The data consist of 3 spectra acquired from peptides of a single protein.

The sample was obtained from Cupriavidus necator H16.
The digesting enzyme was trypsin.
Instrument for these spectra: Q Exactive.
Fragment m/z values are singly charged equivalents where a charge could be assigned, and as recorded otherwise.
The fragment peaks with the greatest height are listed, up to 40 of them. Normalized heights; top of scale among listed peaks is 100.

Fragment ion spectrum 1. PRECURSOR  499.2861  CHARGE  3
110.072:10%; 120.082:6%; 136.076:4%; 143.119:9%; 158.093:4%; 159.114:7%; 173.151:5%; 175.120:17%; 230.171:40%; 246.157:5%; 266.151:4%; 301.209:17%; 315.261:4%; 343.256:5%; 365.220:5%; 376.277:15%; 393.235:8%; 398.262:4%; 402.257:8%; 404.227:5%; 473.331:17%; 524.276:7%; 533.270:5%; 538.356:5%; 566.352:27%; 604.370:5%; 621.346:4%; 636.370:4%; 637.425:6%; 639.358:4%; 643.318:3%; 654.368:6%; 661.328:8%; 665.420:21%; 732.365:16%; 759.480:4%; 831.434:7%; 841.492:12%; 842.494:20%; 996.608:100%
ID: [TMT6plex]-APPAVVAQETQR
Posterior probability: 99%
Peak annotations:
ion	m/z
y1-NH3	158.093
y1	175.120
whole tag	230.171
int PPA	266.151
b1	301.209
int PPAV	365.220
b2	398.262
y3	404.227
y4	533.270
a4	538.356
b4	566.352
a5	637.425
y5-H2O	643.318
y5	661.328
b5	665.420
y6	732.365
y7	831.434

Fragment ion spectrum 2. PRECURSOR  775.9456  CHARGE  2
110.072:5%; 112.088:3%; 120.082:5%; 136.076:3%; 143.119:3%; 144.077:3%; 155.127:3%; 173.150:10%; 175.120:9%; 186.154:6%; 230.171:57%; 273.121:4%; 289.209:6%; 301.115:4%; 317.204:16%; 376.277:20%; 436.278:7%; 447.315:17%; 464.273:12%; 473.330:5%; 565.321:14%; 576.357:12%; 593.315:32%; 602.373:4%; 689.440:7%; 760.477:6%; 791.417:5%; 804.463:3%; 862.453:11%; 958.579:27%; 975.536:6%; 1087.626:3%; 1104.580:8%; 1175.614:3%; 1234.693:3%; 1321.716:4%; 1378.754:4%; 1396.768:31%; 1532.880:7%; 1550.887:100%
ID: [TMT6plex]-SFEPTAIEAK[TMT6plex]
Posterior probability: 99%
Peak annotations:
ion	m/z
immonium F	120.082
whole tag	230.171
a1	289.209
b1	317.204
y1	376.277
a2	436.278
y2	447.315
b2	464.273
a3	565.321
y3	576.357
b3	593.315
y4	689.440
y5	760.477
b5	791.417
b6	862.453
y7	958.579
b7	975.536
y8	1087.626
b8	1104.580
b9	1175.614
y9	1234.693
p	1550.887

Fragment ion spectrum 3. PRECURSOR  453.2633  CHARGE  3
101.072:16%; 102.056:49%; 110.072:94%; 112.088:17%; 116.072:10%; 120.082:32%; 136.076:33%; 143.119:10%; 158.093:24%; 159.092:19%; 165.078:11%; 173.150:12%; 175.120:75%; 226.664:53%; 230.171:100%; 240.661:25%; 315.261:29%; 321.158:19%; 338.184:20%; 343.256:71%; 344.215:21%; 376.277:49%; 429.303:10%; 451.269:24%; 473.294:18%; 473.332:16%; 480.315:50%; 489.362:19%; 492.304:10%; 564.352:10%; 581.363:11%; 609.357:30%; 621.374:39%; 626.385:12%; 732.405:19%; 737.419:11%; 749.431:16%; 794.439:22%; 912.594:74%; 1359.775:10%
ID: [TMT6plex]-LHEQGLIYR
Posterior probability: 99%
Peak annotations:
ion	m/z
immonium Q	101.072
immonium E	102.056
immonium H	110.072
immonium R-NH3	112.088
immonium Y	136.076
y1-NH3	158.093
y1	175.120
whole tag	230.171
b2^2	240.661
a1	315.261
y2-NH3	321.158
y2	338.184
b1	343.256
y3	451.269
b2	480.315
y4	564.352
a3	581.363
b3	609.357
y5	621.374
y6-NH3	732.405
b4	737.419
y6	749.431
b5	794.439

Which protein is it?
Valine--tRNA ligase (valS, Q0K841).

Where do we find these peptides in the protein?
SFEPTAIEAK (11-20), LHEQGLIYR (166-174), APPAVVAQETQR (924-935).

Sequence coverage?
The covered part amounts to 31 of 955 residues (3%).